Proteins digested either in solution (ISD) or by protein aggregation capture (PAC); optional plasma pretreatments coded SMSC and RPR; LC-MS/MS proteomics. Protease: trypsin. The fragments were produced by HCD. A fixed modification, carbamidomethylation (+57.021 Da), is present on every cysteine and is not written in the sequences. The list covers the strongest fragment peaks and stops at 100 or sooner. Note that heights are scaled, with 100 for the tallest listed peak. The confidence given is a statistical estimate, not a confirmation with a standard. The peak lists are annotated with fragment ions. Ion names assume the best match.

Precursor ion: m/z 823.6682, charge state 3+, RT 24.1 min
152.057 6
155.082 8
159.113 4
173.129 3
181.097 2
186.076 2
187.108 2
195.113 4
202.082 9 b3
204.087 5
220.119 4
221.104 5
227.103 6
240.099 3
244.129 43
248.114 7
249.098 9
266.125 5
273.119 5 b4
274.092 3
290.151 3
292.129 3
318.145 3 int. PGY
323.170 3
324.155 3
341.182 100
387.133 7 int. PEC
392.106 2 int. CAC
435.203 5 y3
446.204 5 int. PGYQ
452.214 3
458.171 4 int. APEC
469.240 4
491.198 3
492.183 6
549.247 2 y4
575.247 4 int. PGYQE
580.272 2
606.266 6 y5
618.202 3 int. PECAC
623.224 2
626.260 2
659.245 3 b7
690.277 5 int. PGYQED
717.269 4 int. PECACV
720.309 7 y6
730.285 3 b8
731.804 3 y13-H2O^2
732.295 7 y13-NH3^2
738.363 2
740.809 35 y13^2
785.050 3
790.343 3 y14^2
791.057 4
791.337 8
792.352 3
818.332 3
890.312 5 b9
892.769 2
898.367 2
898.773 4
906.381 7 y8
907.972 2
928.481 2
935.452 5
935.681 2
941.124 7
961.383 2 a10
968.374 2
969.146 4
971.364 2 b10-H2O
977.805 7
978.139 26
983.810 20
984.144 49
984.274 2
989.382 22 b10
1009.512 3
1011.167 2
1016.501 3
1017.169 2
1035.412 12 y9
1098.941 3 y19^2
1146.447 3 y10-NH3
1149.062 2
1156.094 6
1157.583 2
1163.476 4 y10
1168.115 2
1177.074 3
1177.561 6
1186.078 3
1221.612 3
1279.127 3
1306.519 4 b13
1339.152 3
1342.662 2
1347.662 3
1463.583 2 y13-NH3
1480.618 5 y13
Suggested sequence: SGGAPECACVPGYQEDANGNCQK
ID confidence: near certain
Modifications: only the fixed ones
Molecular formula: C97H149N31O39S3
Theoretical neutral mass: 2467.9791 Da
Precursor error: +1.5 ppm
Explained intensity: 30%
Bonds covered: 13 of 22
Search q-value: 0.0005
Observed mass: 2467.983 Da
Residues the ladder does not order: S1-G3, P5-C7, P11-Y13, D16-A17, C21-K23